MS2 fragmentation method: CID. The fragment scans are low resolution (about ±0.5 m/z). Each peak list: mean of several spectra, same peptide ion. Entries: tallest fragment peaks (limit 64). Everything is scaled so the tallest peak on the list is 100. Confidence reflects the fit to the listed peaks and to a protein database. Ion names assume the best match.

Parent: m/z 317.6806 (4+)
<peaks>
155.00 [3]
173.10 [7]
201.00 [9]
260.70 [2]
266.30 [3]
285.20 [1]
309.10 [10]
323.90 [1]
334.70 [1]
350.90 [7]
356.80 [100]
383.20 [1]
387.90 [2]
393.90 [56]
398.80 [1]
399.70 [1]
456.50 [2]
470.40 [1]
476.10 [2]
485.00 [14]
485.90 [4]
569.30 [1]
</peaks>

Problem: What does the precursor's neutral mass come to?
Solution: The neutral mass is 1266.693 Da, from (m/z − 1.00728) × 4.

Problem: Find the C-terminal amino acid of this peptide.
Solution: That is lysine (K).

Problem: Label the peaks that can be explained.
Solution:
- 266.30: y7 3+
- 485.00: y9 2+
- 356.80: y10 3+
- 201.00: b2
- 393.90: b8 2+
- 173.10: a2

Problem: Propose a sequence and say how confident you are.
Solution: AEVGDKVSVHVK - very strong

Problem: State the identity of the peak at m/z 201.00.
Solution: What appears at m/z 201.00 is b2, namely the first 2 residues (AE), charge 1+.

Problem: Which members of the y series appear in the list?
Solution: y7, y9 and y10.

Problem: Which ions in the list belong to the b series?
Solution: b2 and b8.